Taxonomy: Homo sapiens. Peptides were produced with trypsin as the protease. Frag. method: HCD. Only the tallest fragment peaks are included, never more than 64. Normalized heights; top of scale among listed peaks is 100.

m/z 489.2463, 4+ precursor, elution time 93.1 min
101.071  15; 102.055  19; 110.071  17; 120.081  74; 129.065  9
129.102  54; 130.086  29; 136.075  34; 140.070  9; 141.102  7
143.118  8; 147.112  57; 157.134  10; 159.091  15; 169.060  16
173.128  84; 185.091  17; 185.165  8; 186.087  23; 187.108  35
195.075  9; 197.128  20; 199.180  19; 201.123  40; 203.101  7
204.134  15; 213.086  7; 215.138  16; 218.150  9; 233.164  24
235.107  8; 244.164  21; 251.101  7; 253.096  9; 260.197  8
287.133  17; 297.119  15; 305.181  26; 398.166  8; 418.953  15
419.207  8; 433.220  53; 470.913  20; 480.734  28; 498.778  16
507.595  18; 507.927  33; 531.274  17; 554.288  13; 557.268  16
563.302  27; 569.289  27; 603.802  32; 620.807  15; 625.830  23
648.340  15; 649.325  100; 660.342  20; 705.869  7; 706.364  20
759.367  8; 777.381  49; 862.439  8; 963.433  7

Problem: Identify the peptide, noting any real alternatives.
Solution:
- ETGQQIGDEVRALHDTGK, very high, 99%

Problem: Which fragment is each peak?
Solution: 101.07 -> imm. Q, 102.06 -> a1, 110.07 -> imm. H, 129.10 -> y1-H2O, 130.09 -> y1-NH3, 147.11 -> y1, 187.11 -> y2-NH3, 203.10 -> a2, 204.13 -> y2, 213.09 -> b2-H2O, 287.13 -> internal TGQ, 305.18 -> y3, 398.17 -> b4-H2O, 433.22 -> y12 3+, 470.91 -> y13 3+, 498.78 -> y9 2+, 557.27 -> y5, 563.30 -> y10 2+, 649.33 -> y12 2+, 705.87 -> y13 2+, 759.37 -> b14-NH3 2+, 862.44 -> y16 2+

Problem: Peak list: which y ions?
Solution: y1, y2, y3, y5, y9, y10, y12, y13 and y16.

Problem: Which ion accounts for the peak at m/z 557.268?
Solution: The ion y5 accounts for m/z 557.268: the last 5 residues (HDTGK), charge 1+.

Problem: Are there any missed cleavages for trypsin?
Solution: Missed after R11; count 1.

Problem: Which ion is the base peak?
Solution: The peak at m/z 649.325 is y12 2+: the last 12 residues (GDEVRALHDTGK), charge 2+.